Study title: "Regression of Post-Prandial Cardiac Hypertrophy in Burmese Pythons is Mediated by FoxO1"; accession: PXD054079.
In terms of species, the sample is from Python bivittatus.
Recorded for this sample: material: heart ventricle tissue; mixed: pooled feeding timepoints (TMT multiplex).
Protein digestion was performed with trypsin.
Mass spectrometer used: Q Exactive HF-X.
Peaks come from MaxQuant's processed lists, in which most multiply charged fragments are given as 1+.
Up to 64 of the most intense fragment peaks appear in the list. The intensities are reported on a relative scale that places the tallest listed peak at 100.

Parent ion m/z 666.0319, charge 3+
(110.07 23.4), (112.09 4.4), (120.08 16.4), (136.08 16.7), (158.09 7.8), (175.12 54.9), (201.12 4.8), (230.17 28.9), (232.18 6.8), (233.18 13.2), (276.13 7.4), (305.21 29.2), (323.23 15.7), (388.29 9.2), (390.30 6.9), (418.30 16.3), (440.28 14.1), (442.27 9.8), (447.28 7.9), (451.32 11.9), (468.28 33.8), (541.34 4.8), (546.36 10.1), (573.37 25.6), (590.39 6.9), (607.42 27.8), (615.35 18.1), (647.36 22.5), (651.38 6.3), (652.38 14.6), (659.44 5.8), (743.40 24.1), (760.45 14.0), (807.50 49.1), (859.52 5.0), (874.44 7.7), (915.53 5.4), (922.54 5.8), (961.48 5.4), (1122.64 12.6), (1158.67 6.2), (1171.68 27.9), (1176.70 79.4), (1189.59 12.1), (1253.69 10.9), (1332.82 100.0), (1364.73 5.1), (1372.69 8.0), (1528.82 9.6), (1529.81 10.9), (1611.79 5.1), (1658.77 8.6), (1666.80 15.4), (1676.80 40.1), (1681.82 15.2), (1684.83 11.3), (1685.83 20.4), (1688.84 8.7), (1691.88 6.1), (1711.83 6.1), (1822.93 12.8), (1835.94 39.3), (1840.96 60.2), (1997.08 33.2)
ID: (tmtpro)-YFQMSLDAEK(tmtpro)R
Match probability: 0.99
Calculated mass: 1995.0745 Da
Error: -0.3 ppm
Share of listed intensity explained: 33%
Bond coverage: 9 of 10
From protein: Laminin subunit beta-1 isoform X1 (LAMB1, A0A9F2N2G9)
Protein positions: 1323-1333
Organism: Python bivittatus
Order not shown by the fragments: A8-E9
Peak labels: 112.09 [imm. R-NH3], 120.08 [imm. F], 136.08 [imm. Y], 158.09 [y1-NH3], 175.12 [y1], 305.21 [intact tag], 440.28 [a1], 468.28 [b1], 590.39 [y2-NH3], 607.42 [y2], 615.35 [b2], 743.40 [b3], 807.50 [y4], 874.44 [b4], 922.54 [y5], 961.48 [b5], 1122.64 [y7], 1189.59 [b7], 1253.69 [y8], 1364.73 [y9-NH3], 1528.82 [y10], 1529.81 [y10 13C]